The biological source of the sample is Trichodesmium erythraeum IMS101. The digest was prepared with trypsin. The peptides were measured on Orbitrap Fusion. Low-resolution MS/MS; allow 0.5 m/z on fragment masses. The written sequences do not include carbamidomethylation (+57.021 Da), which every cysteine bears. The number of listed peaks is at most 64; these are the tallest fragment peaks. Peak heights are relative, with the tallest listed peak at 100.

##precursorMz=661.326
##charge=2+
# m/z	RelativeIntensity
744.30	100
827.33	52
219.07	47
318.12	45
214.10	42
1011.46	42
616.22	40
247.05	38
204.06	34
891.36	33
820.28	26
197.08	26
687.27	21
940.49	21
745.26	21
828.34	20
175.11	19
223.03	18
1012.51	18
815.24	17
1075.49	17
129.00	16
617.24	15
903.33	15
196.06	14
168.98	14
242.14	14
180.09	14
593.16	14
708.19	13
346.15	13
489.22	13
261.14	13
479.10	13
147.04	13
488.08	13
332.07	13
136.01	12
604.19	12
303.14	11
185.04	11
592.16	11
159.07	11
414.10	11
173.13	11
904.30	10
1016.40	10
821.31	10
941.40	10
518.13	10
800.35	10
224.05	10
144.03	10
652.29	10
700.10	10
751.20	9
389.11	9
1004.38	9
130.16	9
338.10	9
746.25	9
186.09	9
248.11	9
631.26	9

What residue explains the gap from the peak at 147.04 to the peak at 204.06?
The spacing of 57.02 matches glycine (G), whose residue mass is 57.02.

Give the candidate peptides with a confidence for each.
QILM[+15.9949]TDDWVGK
How sure: near certain
Next best: none

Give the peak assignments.
147.04,y1
159.07,Imm-W
204.06,y2
214.10,a2
242.14,b2
303.14,y3
338.10,b3-NH3
489.22,y4
604.19,y5
652.29,precursor-H2O++
820.28,y7
821.31,y7 iso1

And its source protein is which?
HesA (hesA, Q9KJL3), residues 75 to 85.

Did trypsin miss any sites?
No.